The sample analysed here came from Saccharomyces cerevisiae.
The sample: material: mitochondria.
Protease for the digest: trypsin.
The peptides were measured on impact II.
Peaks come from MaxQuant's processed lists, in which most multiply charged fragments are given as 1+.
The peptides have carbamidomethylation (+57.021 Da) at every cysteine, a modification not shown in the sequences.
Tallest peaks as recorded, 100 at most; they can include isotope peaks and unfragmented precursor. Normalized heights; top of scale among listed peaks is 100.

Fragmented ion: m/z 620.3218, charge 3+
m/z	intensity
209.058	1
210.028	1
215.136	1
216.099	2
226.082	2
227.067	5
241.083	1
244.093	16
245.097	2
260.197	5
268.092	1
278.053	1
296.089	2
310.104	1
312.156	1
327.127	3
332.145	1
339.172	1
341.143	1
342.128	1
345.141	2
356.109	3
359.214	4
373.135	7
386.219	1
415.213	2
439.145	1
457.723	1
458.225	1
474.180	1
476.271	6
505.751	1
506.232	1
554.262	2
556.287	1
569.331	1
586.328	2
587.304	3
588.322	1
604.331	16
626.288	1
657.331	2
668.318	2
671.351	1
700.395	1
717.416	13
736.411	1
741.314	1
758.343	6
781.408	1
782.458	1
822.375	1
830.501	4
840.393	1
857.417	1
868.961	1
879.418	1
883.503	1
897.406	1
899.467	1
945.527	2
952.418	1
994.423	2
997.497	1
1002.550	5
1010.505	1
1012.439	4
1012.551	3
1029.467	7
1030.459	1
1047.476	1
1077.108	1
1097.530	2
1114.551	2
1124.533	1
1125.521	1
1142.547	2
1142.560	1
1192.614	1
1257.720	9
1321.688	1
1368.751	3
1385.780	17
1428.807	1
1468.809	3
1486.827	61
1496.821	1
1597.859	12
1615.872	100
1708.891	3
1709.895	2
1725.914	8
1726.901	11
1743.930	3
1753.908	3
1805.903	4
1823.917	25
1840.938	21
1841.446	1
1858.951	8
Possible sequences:
1. NQ(deam)ETQRVGDILQSELK | 0.65
2. N(deam)QETQRVGDILQSELK | 0.30
The fragments leave the site open.
Organism: Saccharomyces cerevisiae
Labelled peaks, taking the likeliest candidate:
| m/z | ion |
|---|---|
| 216.10 | a2 |
| 226.08 | b2-18 |
| 227.07 | b2-17 |
| 244.09 | b2 |
| 245.10 | b2+i |
| 260.20 | y2 |
| 345.14 | a3 |
| 356.11 | b3-17 |
| 359.21 | y6^2 |
| 373.14 | b3 |
| 386.22 | int TQR |
| 457.72 | b8^2 |
| 458.23 | int LQSE |
| 474.18 | b4 |
| 476.27 | y4 |
| 506.23 | b9-18^2 |
| 587.30 | y5-17 |
| 604.33 | y5 |
| 700.40 | y6-17 |
| 717.42 | y6 |
| 741.31 | b6-17 |
| 758.34 | b6 |
| 830.50 | y7 |
| 840.39 | b7-17 |
| 857.42 | b7 |
| 897.41 | b8-17 |
| 945.53 | y8 |
| 1002.55 | y9 |
| 1012.44 | b9-17 |
| 1029.47 | b9 |
| 1114.55 | a10 |
| 1124.53 | b10-18 |
| 1125.52 | b10-17 |
| 1142.55 | b10 |
| 1257.72 | y11 |
| 1368.75 | y12-17 |
| 1385.78 | y12 |
| 1468.81 | y13-18 |
| 1486.83 | y13 |
| 1597.86 | y14-18 |
| 1615.87 | y14 |
| 1726.90 | y15-18 |
| 1858.95 | prec |